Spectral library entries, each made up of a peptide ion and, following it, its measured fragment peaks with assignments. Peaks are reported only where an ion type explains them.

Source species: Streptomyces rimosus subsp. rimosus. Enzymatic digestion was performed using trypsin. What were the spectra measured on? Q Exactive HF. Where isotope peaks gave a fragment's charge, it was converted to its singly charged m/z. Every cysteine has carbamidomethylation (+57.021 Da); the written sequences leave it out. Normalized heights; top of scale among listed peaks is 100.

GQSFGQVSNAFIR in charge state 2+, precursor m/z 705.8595
BEGIN PEAKS
m=101.07 i=7 = immonium Q
m=120.08 i=13 = immonium F
m=158.09 i=4 = a2
m=169.06 i=24 = b2-17
m=175.12 i=24 = y1
m=186.09 i=55 = b2
m=205.10 i=2 = internal FG
m=207.11 i=20 = internal SF-28
m=235.11 i=11 = internal SF
m=255.11 i=23 = b3-18
m=256.09 i=11 = b3-17
m=273.12 i=27 = b3
m=288.20 i=7 = y2
m=292.13 i=3 = internal SFG
m=333.16 i=6 = internal FGQ
m=372.19 i=3 = internal GQVS
m=392.19 i=3 = a4
m=402.18 i=5 = b4-18
m=403.16 i=3 = b4-17
m=420.19 i=8 = b4
m=435.27 i=10 = y3
m=506.31 i=8 = y4
m=588.24 i=2 = b6-17
m=603.33 i=2 = y5-17
m=620.35 i=13 = y5
m=789.42 i=2 = y7-17
m=806.45 i=62 = y7
m=916.50 i=6 = y8-18
m=917.49 i=4 = y8-17
m=934.51 i=24 = y8
m=974.51 i=14 = y9-17
m=991.54 i=100 = y9
m=1138.60 i=45 = y10
m=1207.62 i=2 = y11-18
m=1208.61 i=4 = y11-17
m=1225.64 i=55 = y11
END PEAKS
Probability correct: 0.99

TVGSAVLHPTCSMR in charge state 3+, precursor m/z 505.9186
BEGIN PEAKS
m=110.07 i=42 = immonium H
m=112.09 i=3 = immonium R-17
m=158.09 i=7 = y1-17
m=173.13 i=100 = a2
m=175.12 i=32 = y1
m=198.09 i=10 = internal GSA-18
m=201.12 i=25 = b2
m=216.10 i=8 = internal GSA
m=258.14 i=4 = b3
m=315.16 i=17 = internal VGSA
m=654.27 i=3 = y5
m=734.30 i=3 = y6-17
m=751.32 i=86 = y6
m=888.38 i=40 = y7
m=1001.47 i=15 = y8
m=1100.53 i=3 = y9
m=1315.63 i=18 = y12
END PEAKS
Probability correct: 0.99

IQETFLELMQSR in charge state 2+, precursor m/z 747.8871
BEGIN PEAKS
m=120.08 i=20 = immonium F
m=175.12 i=18 = y1
m=214.16 i=5 = a2
m=225.12 i=19 = b2-17
m=242.15 i=41 = b2
m=262.15 i=6 = y2
m=359.16 i=10 = internal QET
m=371.19 i=14 = b3
m=390.21 i=9 = y3
m=491.25 i=4 = internal ETFL
m=503.29 i=29 = internal FLEL
m=521.25 i=17 = y4
m=634.34 i=33 = y5
m=763.38 i=44 = y6
m=876.46 i=45 = y7
m=1023.53 i=44 = y8
m=1124.58 i=51 = y9
m=1235.62 i=9 = y10-18
m=1253.62 i=100 = y10
m=1363.67 i=13 = y11-18
m=1381.69 i=5 = y11
END PEAKS
Probability correct: 0.99

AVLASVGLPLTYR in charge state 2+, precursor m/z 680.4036
BEGIN PEAKS
m=112.09 i=1 = immonium R-17
m=136.08 i=5 = immonium Y
m=143.12 i=25 = a2
m=157.13 i=6 = internal LA-28
m=158.09 i=2 = y1-17
m=159.08 i=2 = internal AS
m=159.11 i=3 = internal SV-28
m=169.10 i=1 = internal SV-18
m=171.11 i=42 = b2
m=175.12 i=13 = y1
m=183.15 i=1 = internal LP-28
m=185.13 i=8 = internal LA
m=185.16 i=3 = internal VL-28
m=187.11 i=2 = internal SV
m=211.14 i=2 = internal LP
m=213.16 i=4 = internal VL
m=226.12 i=1 = internal SVG-18
m=244.13 i=3 = internal SVG
m=254.15 i=9 = internal LAS-18
m=272.16 i=6 = internal LAS
m=284.20 i=35 = b3
m=294.18 i=2 = internal PLT-18
m=312.19 i=6 = internal PLT
m=338.18 i=3 = y2
m=355.23 i=7 = b4
m=410.24 i=6 = y7^2+
m=414.27 i=1 = a5
m=422.20 i=3 = y3-17
m=424.26 i=7 = b5-18
m=439.23 i=2 = y3
m=442.27 i=3 = b5
m=523.33 i=3 = b6-18
m=632.34 i=9 = y5-17
m=649.37 i=59 = y5
m=762.45 i=14 = y6
m=802.45 i=2 = y7-17
m=819.47 i=100 = y7
m=918.54 i=30 = y8
m=987.57 i=2 = y9-18
m=1005.58 i=67 = y9
m=1058.59 i=4 = y10-18
m=1076.61 i=44 = y10
m=1189.70 i=14 = y11
END PEAKS
Probability correct: 0.99

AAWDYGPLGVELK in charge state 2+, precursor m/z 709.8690
BEGIN PEAKS
m=102.06 i=4 = immonium E
m=115.09 i=14 = a2
m=129.10 i=13 = y1-18
m=130.09 i=6 = y1-17
m=136.08 i=19 = immonium Y
m=143.08 i=11 = b2
m=143.12 i=3 = internal LG-28
m=147.11 i=11 = y1
m=155.08 i=4 = internal GP
m=157.10 i=3 = internal GV
m=159.09 i=100 = immonium W
m=171.11 i=2 = internal LG
m=183.15 i=4 = internal PL-28
m=201.12 i=3 = internal VE-28
m=211.14 i=4 = internal PL
m=215.14 i=4 = internal EL-28
m=221.09 i=2 = internal YG
m=229.12 i=2 = internal VE
m=230.13 i=3 = internal AW-28
m=243.14 i=2 = internal EL
m=258.12 i=6 = internal AW
m=260.20 i=9 = y2
m=268.17 i=9 = internal GPL
m=274.12 i=3 = internal WD-28
m=279.10 i=2 = internal DY
m=286.14 i=4 = internal GVE
m=302.11 i=32 = internal WD
m=325.19 i=2 = internal GPLG
m=329.16 i=5 = b3
m=367.24 i=4 = internal PLGV
m=371.23 i=11 = y3-18
m=373.15 i=9 = internal AWD
m=389.24 i=10 = y3
m=444.19 i=11 = b4
m=465.18 i=3 = internal WDY
m=496.28 i=5 = internal PLGVE
m=545.33 i=19 = y5
m=609.36 i=2 = internal PLGVEL
m=658.42 i=3 = y6
m=755.47 i=30 = y7
m=794.48 i=2 = y8-18
m=812.49 i=55 = y8
m=975.55 i=39 = y9
m=1090.58 i=37 = y10
m=1259.64 i=8 = y11-17
m=1276.66 i=2 = y11
END PEAKS
Probability correct: 0.99